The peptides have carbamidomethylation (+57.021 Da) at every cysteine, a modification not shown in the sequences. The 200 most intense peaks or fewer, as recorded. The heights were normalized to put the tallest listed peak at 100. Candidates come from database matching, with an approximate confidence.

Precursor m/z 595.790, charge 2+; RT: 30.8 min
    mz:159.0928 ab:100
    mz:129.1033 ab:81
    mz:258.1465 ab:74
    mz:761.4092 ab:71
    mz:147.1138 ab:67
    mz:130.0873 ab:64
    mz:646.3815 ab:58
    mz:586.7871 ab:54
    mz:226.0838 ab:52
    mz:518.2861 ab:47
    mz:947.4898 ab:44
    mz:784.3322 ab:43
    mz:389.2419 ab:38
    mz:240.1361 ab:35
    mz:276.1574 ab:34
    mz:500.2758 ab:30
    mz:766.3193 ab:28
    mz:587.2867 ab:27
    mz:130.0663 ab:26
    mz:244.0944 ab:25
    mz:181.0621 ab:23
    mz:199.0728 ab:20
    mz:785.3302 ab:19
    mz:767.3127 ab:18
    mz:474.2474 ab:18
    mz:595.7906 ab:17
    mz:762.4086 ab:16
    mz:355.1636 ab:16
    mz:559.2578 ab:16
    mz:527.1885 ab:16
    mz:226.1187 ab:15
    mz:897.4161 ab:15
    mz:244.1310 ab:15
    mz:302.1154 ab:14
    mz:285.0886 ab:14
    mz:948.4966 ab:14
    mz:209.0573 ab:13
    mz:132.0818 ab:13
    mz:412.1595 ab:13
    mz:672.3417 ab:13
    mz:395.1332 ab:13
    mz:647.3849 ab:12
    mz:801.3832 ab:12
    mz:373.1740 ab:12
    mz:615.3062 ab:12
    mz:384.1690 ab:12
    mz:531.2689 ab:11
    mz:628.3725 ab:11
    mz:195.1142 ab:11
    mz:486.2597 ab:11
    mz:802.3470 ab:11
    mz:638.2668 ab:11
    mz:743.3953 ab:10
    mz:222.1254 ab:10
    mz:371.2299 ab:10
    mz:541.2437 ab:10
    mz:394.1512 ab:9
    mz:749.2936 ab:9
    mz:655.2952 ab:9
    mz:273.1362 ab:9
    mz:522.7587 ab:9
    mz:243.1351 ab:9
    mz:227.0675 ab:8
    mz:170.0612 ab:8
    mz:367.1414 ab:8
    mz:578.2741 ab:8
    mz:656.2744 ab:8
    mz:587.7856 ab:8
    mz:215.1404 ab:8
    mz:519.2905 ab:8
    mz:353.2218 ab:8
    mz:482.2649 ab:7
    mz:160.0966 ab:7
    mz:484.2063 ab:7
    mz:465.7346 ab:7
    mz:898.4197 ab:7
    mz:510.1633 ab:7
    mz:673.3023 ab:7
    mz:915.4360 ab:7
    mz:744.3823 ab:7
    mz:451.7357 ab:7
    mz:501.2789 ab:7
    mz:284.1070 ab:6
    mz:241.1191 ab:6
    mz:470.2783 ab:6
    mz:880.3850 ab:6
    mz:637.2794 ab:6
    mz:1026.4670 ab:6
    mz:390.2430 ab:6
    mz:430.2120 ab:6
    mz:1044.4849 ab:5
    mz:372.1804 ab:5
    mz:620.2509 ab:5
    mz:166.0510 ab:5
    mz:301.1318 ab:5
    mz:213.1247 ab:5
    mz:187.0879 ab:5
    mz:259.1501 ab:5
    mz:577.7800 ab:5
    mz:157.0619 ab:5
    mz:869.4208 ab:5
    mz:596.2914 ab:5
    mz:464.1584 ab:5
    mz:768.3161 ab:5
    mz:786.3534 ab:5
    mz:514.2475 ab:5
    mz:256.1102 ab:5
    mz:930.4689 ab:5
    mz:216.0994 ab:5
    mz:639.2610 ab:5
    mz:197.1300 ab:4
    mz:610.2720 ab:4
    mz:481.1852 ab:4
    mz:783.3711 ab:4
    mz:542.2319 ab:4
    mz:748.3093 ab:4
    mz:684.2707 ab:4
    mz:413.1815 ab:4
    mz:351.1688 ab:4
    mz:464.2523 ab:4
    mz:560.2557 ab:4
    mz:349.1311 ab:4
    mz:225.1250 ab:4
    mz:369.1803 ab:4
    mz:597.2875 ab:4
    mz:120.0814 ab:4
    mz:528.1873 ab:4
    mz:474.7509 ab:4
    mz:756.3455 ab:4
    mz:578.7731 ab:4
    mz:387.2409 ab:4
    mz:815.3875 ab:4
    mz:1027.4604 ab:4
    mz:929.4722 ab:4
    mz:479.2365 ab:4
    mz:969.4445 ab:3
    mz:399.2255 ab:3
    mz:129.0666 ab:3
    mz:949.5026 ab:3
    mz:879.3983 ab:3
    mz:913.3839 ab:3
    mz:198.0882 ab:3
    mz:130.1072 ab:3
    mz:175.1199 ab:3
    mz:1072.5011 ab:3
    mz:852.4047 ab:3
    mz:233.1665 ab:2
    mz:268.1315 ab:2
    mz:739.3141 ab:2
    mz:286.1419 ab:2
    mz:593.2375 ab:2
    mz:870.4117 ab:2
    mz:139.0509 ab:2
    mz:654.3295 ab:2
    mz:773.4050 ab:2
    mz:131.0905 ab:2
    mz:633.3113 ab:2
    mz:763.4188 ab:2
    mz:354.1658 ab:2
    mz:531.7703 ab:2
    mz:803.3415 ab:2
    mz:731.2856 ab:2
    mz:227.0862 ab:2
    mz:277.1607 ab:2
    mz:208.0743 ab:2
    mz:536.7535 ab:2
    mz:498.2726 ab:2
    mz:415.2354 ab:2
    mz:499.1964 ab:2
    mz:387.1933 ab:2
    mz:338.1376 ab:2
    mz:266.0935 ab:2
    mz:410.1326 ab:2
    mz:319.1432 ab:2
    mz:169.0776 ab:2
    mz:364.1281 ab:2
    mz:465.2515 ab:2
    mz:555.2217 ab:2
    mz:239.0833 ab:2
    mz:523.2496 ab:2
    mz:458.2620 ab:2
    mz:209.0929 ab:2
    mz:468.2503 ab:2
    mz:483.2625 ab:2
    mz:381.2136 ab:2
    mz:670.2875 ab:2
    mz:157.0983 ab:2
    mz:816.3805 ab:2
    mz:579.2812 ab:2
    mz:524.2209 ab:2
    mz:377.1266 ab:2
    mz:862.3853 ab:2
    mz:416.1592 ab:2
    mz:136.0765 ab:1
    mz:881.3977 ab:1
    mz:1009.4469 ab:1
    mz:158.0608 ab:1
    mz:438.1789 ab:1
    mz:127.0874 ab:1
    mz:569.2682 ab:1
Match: ENWDKEIEK
Probability: 99%
Modifications: none; Share of listed intensity explained: 66%; Cleavages seen: 8 of 8; Protein match: Synapse-associated protein 1 (SYAP1, Q96A49); Protein positions: 338-346; Measured neutral mass: 1189.565 Da; Residues whose order the peaks leave open: none
Matched peaks:
y1-H2O+ 129.1033
y1-NH3+ 130.0873
y1-H2O+ M+1 130.1072
y1-NH3+ M+1 131.0905
y1+ 147.1138
imm. W 159.0928
imm. W M+1 160.0966
int. EI-CO 215.1404
a2+ 216.0994
int. EI-H2O 225.1250
b2-H2O+ 226.0838
b2-NH3+ 227.0675
b2-H2O+ M+1 227.0862
int. EI 243.1351
b2+ 244.0944
int. DK 244.1310
y2-H2O+ 258.1465
y2-H2O+ M+1 259.1501
int. NW-CO 273.1362
y2+ 276.1574
y2+ M+1 277.1607
int. NW 301.1318
int. WD 302.1154
int. EIE-H2O 354.1658
int. DKE-H2O 355.1636
y3-H2O+ 371.2299
int. EIE 372.1804
int. DKE 373.1740
y3+ 389.2419
y3+ M+1 390.2430
int. NWD 416.1592
int. WDK 430.2120
y7-NH3++ 465.7346
y7++ 474.2474
y7++ M+1 474.7509
int. DKEI 486.2597
y4-H2O+ 500.2758
y4-H2O+ M+1 501.2789
y4+ 518.2861
y4+ M+1 519.2905
y8-NH3++ 522.7587
b4-H2O+ 527.1885
b4-H2O+ M+1 528.1873
y8++ 531.2689
y8++ M+1 531.7703
int. WDKE 559.2578
int. WDKE M+1 560.2557
parent-H2O++ 586.7871
parent-H2O++ M+1 587.2867
parent-H2O++ M+2 587.7856
parent++ 595.7906
parent++ M+1 596.2914
y5-H2O+ 628.3725
y5+ 646.3815
y5+ M+1 647.3849
b5-NH3+ 656.2744
b5+ 673.3023
y6-H2O+ 743.3953
y6-NH3+ 744.3823
y6+ 761.4092
y6+ M+1 762.4086
y6+ M+2 763.4188
b6-H2O+ 784.3322
b6-H2O+ M+1 785.3302
b6+ 802.3470
b7-H2O+ 897.4161
b7-H2O+ M+1 898.4197
y7-H2O+ 929.4722
y7-NH3+ 930.4689
y7+ 947.4898
y7+ M+1 948.4966
y7+ M+2 949.5026
b8-H2O+ 1026.4670

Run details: Species of origin: Homo sapiens. Fragmentation was done with HCD.